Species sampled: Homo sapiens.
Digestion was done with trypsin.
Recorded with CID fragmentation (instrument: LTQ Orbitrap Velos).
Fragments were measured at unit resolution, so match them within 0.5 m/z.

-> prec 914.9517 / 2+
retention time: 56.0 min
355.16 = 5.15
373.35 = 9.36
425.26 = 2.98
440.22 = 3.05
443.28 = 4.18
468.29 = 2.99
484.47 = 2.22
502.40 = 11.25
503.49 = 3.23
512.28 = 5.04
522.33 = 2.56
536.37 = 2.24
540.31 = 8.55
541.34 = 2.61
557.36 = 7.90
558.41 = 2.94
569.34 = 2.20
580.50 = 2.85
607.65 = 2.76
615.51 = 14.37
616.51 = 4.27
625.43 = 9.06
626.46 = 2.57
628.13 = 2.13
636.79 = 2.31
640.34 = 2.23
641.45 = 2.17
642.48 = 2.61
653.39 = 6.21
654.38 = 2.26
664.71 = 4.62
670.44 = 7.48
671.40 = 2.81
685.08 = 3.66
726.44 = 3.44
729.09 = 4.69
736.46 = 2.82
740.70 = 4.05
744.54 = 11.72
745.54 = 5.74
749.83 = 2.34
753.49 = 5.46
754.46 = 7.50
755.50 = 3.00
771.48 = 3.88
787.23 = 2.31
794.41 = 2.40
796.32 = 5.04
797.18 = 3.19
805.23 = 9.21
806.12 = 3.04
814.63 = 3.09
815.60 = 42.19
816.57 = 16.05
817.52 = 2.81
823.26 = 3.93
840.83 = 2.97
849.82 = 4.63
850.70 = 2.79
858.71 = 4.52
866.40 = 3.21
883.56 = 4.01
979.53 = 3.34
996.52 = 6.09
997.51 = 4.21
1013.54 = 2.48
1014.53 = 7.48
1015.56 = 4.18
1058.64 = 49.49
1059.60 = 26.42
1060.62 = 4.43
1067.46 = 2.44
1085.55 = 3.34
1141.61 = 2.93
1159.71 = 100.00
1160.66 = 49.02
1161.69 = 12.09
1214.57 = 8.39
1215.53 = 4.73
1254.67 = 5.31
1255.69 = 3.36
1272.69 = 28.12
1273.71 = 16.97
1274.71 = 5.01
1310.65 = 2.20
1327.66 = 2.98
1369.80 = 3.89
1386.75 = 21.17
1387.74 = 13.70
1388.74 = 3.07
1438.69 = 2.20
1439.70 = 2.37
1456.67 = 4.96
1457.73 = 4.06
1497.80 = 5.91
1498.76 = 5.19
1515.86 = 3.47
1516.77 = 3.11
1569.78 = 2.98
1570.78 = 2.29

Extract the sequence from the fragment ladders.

Precursor m/z 914.9517 at 2+ works out to 1827.889 Da neutral mass.

y series read C-terminus first; origin at water plus a proton (19.018):
y(n) 373.35: +354.33 = a stretch of undetermined residues
y(n) 502.40: +129.05 = E
y(n) 615.51: +113.11 = L/I
y(n) 744.54: +129.03 = E
y(n) 815.60: +71.06 = A
y(n) 1058.64: +243.04 = a gap that fits D + K/Q, or E + N, or G + W, or R + S (order open)
y(n) 1159.71: +101.07 = T
y(n) 1272.69: +112.98 = L/I
y(n) 1386.75: +114.06 = N
y(n) 1515.86: +129.11 = E
Interval from the last y ion to the full peptide (MH+): 313.04 = a stretch of undetermined residues

b ladder, starting at 1.007 for a proton, read from the N-terminus:
b(n) 443.28: +442.27 = a stretch of undetermined residues
b(n) 557.36: +114.08 = N
b(n) 670.44: +113.08 = L/I
b(n) 771.48: +101.04 = T
b(n) 1014.53: +243.05 = a gap that fits D + K/Q, or E + N, or G + W, or R + S (order open)
b(n) 1085.55: +71.02 = A
b(n) 1214.57: +129.02 = E
b(n) 1327.66: +113.09 = L/I
b(n) 1456.67: +129.01 = E
b(n) 1569.78: +113.11 = L/I
MH+ less water exceeds the last b ion by 241.11, corresponding to a gap that fits K/Q + L/I (order open)

So far the sequence reads [313.04 Da]ENLT[243.05 Da]AELEL[241.11 Da], with masses in place of the unread parts. I and L are not distinguished.

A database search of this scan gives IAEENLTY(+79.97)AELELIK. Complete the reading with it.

313.04 = IAE (calculated 313.164)
243.05 = Y(+79.97) (calculated 243.030)
241.11 = IK (calculated 241.179)
Calculated mass 1827.891 Da; observed 1827.889 Da.

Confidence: 99%
Fragment annotation: y(3) 373.35, y(4) 502.40, y(5) 615.51, y(6) 744.54, y(7) 815.60, y(8) 1058.64, y(9) 1159.71, y(10) 1272.69, y(11) 1386.75, y(12) 1515.86, b(4) 443.28, b(5) 557.36, b(6) 670.44, b(7) 771.48, b(8) 1014.53, b(9) 1085.55, b(10) 1214.57, b(11) 1327.66, b(12) 1456.67, b(13) 1569.78, y(4)-H2O 484.47, y(9)-H2O 1141.61, y(10)-H2O 1254.67, y(11)-NH3 1369.80, y(12)-H2O 1497.80, b(4)-H2O 425.26, b(5)-NH3 540.31, b(6)-NH3 653.39, b(7)-H2O 753.49, b(7)-NH3 754.46, b(8)-H2O 996.52, b(9)-H2O 1067.46, b(11)-NH3 1310.65, b(12)-H2O 1438.69, b(12)-NH3 1439.70, a(6) 642.48, y(4) isotope 503.49, b(5)-NH3 isotope 541.34, b(5) isotope 558.41, y(5) isotope 616.51, b(6)-NH3 isotope 654.38, b(6) isotope 671.40, y(6) isotope 745.54, b(7)-NH3 isotope 755.50, y(7) isotope 816.57, b(8) isotope 1015.56, y(8) isotope 1059.60, y(9) isotope 1160.66, b(10) isotope 1215.53, y(10) isotope 1273.71, y(11) isotope 1387.74, b(12) isotope 1457.73, y(12) isotope 1516.77, b(13) isotope 1570.78